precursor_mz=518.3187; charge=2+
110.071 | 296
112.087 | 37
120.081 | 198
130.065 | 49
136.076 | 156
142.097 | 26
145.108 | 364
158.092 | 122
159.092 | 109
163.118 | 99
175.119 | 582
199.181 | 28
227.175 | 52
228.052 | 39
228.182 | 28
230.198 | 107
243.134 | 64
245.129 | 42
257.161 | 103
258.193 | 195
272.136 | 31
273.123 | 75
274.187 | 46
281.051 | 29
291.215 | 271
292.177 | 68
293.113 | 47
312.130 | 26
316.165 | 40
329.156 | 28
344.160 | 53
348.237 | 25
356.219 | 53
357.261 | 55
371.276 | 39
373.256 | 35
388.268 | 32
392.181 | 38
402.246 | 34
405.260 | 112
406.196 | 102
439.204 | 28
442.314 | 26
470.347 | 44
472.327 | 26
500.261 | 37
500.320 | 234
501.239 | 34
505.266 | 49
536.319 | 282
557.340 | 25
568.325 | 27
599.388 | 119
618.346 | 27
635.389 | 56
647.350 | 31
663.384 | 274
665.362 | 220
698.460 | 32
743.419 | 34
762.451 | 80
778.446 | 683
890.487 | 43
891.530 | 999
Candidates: {"[iTRAQ4plex]-LLEYVVR": "confident, 99%"}
PTMs: an iTRAQ 4-plex tag on the N-terminus
Molecular formula: C46[13C]3H82N11[15N]O12
Calculated monoisotopic mass: 1034.6246 Da
Intensity explained: 54%
Bond coverage: 6 of 6
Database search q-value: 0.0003
Protein match: Bcl-2-like protein 15 (Bcl2l15, Q08ED0)
Residues: 123-129
Observed mass: 1034.623 Da
Order taken from the database: none
Annotation: 112.087 [imm. R-NH3], 136.076 [imm. Y], 145.108 [cleaved tag], 158.092 [y1-NH3], 175.119 [y1], 230.198 [a1], 243.134 [LE internal], 257.161 [y2-NH3], 258.193 [b1], 274.187 [y2], 293.113 [EY internal], 371.276 [b2], 373.256 [y3], 392.181 [EYV internal], 406.196 [LEY internal], 472.327 [a3], 500.320 [b3], 505.266 [LEYV internal], 536.319 [y4], 635.389 [a4], 647.350 [y5-H2O], 663.384 [b4], 665.362 [y5], 762.451 [b5], 778.446 [y6]

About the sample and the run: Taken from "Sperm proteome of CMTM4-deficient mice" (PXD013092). The sample under study is from Mus musculus. Conditions of this sample: material: sperm; itraq mix: Cmtm4 knockout and wild type. Cleaved with trypsin. Analysis was carried out on Q Exactive.